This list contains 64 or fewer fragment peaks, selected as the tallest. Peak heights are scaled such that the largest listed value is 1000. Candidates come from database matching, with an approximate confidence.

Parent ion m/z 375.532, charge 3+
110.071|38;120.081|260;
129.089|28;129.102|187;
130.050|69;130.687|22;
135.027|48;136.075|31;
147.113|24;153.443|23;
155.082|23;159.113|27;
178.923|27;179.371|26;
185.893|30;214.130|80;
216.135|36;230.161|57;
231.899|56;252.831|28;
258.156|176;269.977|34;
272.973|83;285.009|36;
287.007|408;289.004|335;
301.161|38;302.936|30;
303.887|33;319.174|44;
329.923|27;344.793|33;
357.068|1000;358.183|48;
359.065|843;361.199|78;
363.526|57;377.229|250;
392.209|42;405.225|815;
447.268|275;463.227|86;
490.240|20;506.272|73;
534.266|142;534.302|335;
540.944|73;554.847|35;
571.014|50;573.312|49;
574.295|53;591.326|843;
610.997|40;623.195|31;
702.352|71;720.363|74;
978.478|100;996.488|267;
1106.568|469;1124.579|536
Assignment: RTFEGSGRSK 0.99
Formula: C46H77N17O16 | Matched intensity: 49% | Cleavages seen: 6 of 9 | Organism: Homo sapiens | Order not fixed by the main ion series: R1-T2, G7-S9
Labelled peaks: [(120.081, "imm F"), (129.102, "y1-18"), (147.113, "y1"), (216.135, "y2-18"), (230.161, "a2"), (258.156, "b2"), (301.161, "SGR internal"), (358.183, "GSGR internal"), (377.229, "a3"), (405.225, "b3"), (447.268, "y4"), (506.272, "a4"), (534.266, "b4"), (534.302, "y5"), (573.312, "y6-18"), (574.295, "y6-17"), (591.326, "y6"), (702.352, "y7-18"), (720.363, "y7"), (978.478, "b9"), (1124.579, "precursor")]

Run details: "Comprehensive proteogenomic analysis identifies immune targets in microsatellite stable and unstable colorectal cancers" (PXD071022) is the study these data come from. In terms of species, the sample is from Homo sapiens. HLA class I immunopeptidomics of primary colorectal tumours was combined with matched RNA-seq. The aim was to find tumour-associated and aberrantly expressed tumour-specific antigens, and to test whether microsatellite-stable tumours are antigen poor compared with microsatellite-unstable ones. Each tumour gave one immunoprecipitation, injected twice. Sample details: material: primary tumor tissue (colon); clinical group: gastrointestinal stromal tumor; extract: HLA class I peptides (W6/32 immunoprecipitation). Digestion: none; peptides measured without protease treatment. What were the spectra measured on? Orbitrap Ascend.